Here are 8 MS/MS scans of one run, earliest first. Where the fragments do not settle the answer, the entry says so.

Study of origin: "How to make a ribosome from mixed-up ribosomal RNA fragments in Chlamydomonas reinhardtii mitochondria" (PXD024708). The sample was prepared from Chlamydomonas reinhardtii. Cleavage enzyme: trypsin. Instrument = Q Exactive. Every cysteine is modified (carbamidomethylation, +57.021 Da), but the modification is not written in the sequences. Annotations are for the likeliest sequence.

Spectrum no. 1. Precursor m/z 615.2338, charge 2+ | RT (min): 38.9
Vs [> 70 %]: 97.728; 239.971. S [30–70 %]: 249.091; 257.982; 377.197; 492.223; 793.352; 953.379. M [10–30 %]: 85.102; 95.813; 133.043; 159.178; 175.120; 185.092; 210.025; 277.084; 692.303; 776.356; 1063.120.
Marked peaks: 175.120 -> y_1+ +R; 377.197 -> y_3+ +AM; 492.223 -> y_4+ +D; 692.303 -> y_6+ +AE; 793.352 -> y_7+ +T; 953.379 -> y_8+ +C; 277.084 -> b_2+ +M(ox)E; 249.091 -> a_2+; 133.043 -> imm C(cam)
Call: M(ox)ECTAEDAMR (high)
Mods: oxidation on M1 | Precursor mass error: +0.7 ppm | Intensity explained: 48% | Protein: Malic enzyme (CHLRE_06g268750v5, A0A2K3DN65) | Residues the ladder does not order: M1-E2, A5-E6, A8-M9

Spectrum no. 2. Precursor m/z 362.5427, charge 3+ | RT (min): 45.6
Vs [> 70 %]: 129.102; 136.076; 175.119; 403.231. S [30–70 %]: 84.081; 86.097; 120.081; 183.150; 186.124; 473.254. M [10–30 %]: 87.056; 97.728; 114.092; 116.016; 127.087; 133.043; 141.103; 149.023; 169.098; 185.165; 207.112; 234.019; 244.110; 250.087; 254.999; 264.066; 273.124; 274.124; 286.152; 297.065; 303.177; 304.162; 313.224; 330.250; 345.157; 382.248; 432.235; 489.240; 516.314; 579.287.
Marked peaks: 175.119 -> y_1+ +R; 304.162 -> y_2+ +E; 403.231 -> y_3+ +V; 516.314 -> y_4+ +I; 313.224 -> b_3+ +KAL; 473.254 -> b_4+ +C; 286.152 -> y_2-H2O+; 345.157 -> ALC internal; 84.081 -> imm K-NH3; 86.097 -> imm L/I; 133.043 -> imm C(cam)
Call: KALCPIVER (high)
Mods: only the fixed ones | Precursor mass error: -0.0 ppm | Intensity explained: 40% | Protein: Small ribosomal subunit protein uS7 domain-containing protein (CHLRE_06g290950v5, A0A2K3DQA6) | Residues the ladder does not order: K1-L3

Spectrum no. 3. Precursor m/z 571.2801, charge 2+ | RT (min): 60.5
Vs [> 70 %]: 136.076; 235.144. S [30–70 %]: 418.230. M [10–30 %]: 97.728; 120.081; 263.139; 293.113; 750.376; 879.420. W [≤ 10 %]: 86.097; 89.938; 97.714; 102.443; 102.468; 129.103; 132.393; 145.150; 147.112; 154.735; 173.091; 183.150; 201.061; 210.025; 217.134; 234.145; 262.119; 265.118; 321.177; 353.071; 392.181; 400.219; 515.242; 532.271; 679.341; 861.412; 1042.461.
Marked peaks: 147.112 -> y_1+ +K; 234.145 -> y_2+ +S; 321.177 -> y_3+ +S; 418.230 -> y_4+ +P; 532.271 -> y_5+ +N; 679.341 -> y_6+ +F; 750.376 -> y_7+ +A; 879.420 -> y_8+ +E; 263.139 -> b_2+ +VY; 392.181 -> b_3+ +E; 129.103 -> y_1-H2O+; 400.219 -> y_4-H2O+; 515.242 -> y_5-NH3+; 861.412 -> y_8-H2O+; 235.144 -> a_2+; 262.119 -> FN internal; 265.118 -> YE-CO internal; 293.113 -> YE internal; 120.081 -> imm F; 136.076 -> imm Y
Call: VYEAFNPSSK (high)
Mods: none | Precursor mass error: +0.4 ppm | Intensity explained: 86% | Protein: Uncharacterized protein (CHLRE_17g721300v5, A8J6F2) | Residues the ladder does not order: V1-Y2

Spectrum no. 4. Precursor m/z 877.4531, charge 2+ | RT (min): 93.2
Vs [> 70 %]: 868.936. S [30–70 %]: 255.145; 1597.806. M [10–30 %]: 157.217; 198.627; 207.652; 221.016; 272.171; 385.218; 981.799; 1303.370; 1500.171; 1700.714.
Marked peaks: 272.171 -> y_2+ +PR; 1597.806 -> y_16+; 385.218 -> b_3+ +RVE; 255.145 -> y_2-NH3+; 868.936 -> precursor-NH3++
Call: RVEAEEAGWAGALAAPR (low)

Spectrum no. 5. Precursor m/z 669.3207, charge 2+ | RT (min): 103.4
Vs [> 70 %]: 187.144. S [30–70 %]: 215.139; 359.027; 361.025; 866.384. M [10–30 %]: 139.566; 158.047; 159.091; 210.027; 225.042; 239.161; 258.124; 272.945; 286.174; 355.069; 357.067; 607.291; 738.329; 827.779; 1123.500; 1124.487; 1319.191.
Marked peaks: 607.291 -> y_5+; 738.329 -> y_6+ +M; 866.384 -> y_7+ +Q; 1123.500 -> y_9+ +AW; 215.139 -> b_2+ +TI; 286.174 -> b_3+ +A; 187.144 -> a_2+; 258.124 -> AW internal; 159.091 -> imm W
Call: TIAWQMTEAMR (high)
Mods: none | Precursor mass error: +0.1 ppm | Intensity explained: 48% | Protein: Vacuolar protein sorting-associated protein 13 VPS13 adaptor binding domain-containing protein (CHLRE_10g441650v5, A0A2K3DAJ8) | Residues the ladder does not order: T1-I2, T7-R11

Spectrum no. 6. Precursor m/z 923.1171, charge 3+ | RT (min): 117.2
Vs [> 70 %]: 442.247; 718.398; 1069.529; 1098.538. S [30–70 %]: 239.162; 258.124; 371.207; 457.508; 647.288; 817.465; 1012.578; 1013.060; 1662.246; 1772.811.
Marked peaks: 718.398 -> y_6+; 817.465 -> y_7+ +V; 1069.529 -> y_21++; 371.207 -> b_3+ +LAW; 442.247 -> b_4+ +A; 258.124 -> AW internal
Call: LAWAMGPGGGEEVGAAHLMDVPQSMKK (low)

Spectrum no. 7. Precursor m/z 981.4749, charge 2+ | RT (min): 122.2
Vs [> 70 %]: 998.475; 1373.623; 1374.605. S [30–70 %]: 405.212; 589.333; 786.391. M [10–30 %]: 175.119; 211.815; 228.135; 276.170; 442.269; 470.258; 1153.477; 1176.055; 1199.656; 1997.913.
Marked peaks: 175.119 -> y_1+ +R; 786.391 -> y_5+; 998.475 -> y_7+ +PD; 1373.623 -> y_10+ +PYD; 276.170 -> b_2+ +FK; 405.212 -> b_3+ +E; 589.333 -> b_5+ +LA
Call: FKELAPYDPDWYYVR (fairly high)
Mods: none | Precursor mass error: -0.4 ppm | Intensity explained: 59% | Protein: Small ribosomal subunit protein eS19 (CHLRE_02g106600v5, A8I403) | Residues the ladder does not order: F1-K2, L4-A5, P6-D8, P9-D10, W11-V14

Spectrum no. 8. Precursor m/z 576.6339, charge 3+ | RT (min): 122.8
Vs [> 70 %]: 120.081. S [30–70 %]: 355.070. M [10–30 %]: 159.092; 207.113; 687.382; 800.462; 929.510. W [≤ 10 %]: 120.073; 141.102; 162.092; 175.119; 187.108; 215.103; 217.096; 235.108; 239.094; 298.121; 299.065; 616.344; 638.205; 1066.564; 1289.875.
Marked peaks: 175.119 -> y_1+ +R; 616.344 -> y_5+; 687.382 -> y_6+ +A; 800.462 -> y_7+ +L; 929.510 -> y_8+ +E; 1066.564 -> y_9+ +H; 235.108 -> b_2+ +FS; 217.096 -> b_2-H2O+; 207.113 -> a_2+; 120.081 -> imm F; 159.092 -> imm W
Call: FSIWQHELAQEALR (high)
Mods: none | Precursor mass error: +0.4 ppm | Intensity explained: 67% | Protein: Uncharacterized protein (CHLRE_10g461650v5, A0A2K3DBX4) | Residues the ladder does not order: F1-S2, I3-Q5, Q10-L13